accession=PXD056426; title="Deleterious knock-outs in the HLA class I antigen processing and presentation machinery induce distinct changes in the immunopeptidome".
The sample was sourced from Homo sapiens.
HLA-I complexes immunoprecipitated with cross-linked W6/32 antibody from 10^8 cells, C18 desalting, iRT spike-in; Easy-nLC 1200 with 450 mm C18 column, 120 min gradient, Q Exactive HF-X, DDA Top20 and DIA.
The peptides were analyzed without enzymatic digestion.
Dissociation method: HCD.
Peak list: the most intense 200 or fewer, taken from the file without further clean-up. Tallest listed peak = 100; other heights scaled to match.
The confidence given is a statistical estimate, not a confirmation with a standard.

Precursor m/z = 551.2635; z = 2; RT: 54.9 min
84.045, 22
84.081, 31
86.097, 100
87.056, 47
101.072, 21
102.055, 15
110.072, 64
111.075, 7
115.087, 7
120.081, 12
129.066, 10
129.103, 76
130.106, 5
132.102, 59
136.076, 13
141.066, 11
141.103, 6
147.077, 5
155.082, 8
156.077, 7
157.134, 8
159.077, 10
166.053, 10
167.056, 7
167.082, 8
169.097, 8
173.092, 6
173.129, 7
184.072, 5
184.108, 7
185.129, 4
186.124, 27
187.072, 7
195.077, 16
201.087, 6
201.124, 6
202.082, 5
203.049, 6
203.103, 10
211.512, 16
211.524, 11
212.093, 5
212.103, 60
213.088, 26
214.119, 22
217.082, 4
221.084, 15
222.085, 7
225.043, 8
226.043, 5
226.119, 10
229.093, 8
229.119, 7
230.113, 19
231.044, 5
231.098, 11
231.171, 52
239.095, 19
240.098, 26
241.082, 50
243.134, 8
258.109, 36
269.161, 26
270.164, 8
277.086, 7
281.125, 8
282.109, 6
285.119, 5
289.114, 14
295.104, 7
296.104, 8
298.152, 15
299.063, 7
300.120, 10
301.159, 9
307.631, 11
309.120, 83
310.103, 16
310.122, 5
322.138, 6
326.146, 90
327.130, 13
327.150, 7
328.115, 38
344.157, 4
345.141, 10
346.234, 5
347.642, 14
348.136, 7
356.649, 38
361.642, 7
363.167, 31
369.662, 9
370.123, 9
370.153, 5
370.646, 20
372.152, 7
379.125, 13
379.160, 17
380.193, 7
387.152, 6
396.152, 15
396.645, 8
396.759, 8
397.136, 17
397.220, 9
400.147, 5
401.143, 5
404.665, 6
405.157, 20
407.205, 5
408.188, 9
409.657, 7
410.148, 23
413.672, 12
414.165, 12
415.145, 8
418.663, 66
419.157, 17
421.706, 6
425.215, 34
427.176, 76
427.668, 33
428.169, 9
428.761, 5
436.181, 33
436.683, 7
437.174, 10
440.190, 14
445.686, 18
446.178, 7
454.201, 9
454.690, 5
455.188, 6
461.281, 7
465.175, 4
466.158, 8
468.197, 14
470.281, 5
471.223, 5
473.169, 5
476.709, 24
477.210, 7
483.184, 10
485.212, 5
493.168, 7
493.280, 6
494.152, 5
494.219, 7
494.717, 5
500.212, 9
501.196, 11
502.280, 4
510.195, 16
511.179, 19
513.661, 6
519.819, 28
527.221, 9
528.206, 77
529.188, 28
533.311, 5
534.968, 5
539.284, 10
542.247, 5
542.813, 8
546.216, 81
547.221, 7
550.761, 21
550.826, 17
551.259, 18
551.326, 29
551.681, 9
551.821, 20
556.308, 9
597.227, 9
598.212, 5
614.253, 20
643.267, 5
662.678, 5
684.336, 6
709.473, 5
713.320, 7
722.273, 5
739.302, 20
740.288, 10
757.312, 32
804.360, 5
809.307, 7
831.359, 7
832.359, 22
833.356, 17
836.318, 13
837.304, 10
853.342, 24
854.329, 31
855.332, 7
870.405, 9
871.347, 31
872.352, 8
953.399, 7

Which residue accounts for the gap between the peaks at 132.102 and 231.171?
The gap is 99.069, which matches valine (V), residue mass 99.068.

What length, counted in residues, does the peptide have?
Residue count: 10.

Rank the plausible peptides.
QESSNPNNVL - secure

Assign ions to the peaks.
y1 +L (132.102) | y2 +V (231.171) | y5 +PNN (556.308) | b2 +QE (258.109) | b3 +S (345.141) | b5 +SN (546.216) | b6 +P (643.267) | b7 +N (757.312) | b8 +N (871.347) | y5-NH3 (539.284) | b2-H2O (240.098) | b2-NH3 (241.082) | b3-H2O (327.130) | b3-NH3 (328.115) | b4-H2O (414.165) | b4-NH3 (415.145) | b5-H2O (528.206) | b5-NH3 (529.188) | b7-H2O (739.302) | b7-NH3 (740.288) | b8-H2O (853.342) | b8-NH3 (854.329) | b9-NH3 (953.399) | a1 (101.072) | a2 (230.113) | precursor²⁺ (551.259) | SSN internal (289.114) | NPN internal (326.146) | PNNV internal (425.215) | NPNN internal (440.190) | imm. E-H2O (84.045) | imm. L/I (86.097) | imm. N (87.056) | imm. E (102.055) | NPN internal 13C (327.150) | b5 13C (547.221) | b8-NH3 13C (855.332) | b8 13C (872.352)

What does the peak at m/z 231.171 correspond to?
That peak, m/z 231.171, is y2: the last 2 residues (VL), charge 1+.

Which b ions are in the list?
b2, b3, b5, b6, b7 and b8.